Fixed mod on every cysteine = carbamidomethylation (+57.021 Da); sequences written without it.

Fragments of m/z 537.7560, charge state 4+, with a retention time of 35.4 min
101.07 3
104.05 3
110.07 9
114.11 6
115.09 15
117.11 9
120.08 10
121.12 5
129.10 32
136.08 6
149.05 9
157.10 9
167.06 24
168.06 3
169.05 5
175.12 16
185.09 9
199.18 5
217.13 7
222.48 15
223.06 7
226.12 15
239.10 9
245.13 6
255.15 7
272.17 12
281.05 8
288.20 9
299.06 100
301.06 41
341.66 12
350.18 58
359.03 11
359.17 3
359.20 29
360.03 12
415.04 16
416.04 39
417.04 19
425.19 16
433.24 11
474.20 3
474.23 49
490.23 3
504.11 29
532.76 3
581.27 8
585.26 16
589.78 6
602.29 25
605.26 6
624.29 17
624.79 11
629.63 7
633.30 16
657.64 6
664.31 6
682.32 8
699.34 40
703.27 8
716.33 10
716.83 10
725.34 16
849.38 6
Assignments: y1 +R at 175.12, y2 +P at 272.17, y3 +S at 359.20, y4 +D at 474.23, y5 +Q at 602.29, y6 +P at 699.34, y6²⁺ at 350.18, b4 at 490.23, b5 +D at 605.26, b9²⁺ at 532.76, b10²⁺ +N at 589.78, b11²⁺ +S at 633.30, b13²⁺ +PS at 725.34, y2-NH3 at 255.15, y5-NH3 at 585.26, y6-NH3 at 682.32, y6-NH3²⁺ at 341.66, b6-NH3 at 716.33, b10-NH3²⁺ at 581.27, b11-H2O²⁺ at 624.29, b11-NH3²⁺ at 624.79, b13-NH3²⁺ at 716.83, internal SP-CO at 157.10, internal SP at 185.09, internal PF-CO at 217.13, internal PQ at 226.12, internal PF at 245.13, internal PFN at 359.17, imm. Q at 101.07, imm. M at 104.05, imm. F at 120.08
Matches: {"KTEMDKSPFNSPSPQDSPR": "confident, 99%"}
Modifications: none
Share of listed intensity explained: 47%
Bonds covered: 11 of 18
From protein: Nuclear factor 1 C-type (NFIC, P08651)
Location: 327-345
Species: Homo sapiens
Measured neutral mass: 2146.995 Da
Order not fixed by the main ion series: K1-M4, K6-F9, P12-S13

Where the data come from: This one is from Homo sapiens. The protease here was trypsin. The spectra were recorded with HCD fragmentation.